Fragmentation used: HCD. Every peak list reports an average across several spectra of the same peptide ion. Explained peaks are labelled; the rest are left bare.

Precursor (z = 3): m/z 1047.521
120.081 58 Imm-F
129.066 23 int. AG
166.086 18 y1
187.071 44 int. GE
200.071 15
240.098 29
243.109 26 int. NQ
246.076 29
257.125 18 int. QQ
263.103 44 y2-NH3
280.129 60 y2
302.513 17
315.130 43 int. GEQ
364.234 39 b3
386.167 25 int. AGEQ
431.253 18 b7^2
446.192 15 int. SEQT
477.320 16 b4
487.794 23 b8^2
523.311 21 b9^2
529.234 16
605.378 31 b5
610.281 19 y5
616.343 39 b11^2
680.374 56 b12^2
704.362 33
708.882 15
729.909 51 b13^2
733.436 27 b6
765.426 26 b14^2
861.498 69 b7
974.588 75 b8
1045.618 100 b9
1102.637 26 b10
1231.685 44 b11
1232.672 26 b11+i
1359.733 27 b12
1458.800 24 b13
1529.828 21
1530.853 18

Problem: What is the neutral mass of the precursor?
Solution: With 1.00728 as the proton mass, (m/z − 1.00728) × 3 = 3139.541 Da.

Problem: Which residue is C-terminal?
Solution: Residue: phenylalanine (F).

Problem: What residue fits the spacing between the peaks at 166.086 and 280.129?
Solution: Observed difference: 114.043. Matching residue: asparagine (N). Residue mass: 114.043.

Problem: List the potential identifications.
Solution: ILHIQQQLAGEQVALSDEVNQSEQTTNF
Match confidence: 0.99

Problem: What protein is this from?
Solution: Glutaminase 1 (glsA1, P77454), residues 139 to 166.

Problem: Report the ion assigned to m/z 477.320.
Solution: The signal at m/z 477.320 corresponds to b4, namely the first 4 residues (ILHI), charge 1+.

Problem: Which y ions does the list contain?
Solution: y1, y2 and y5.

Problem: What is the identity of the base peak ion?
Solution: What appears at m/z 1045.618 is b9, namely the first 9 residues (ILHIQQQLA), charge 1+.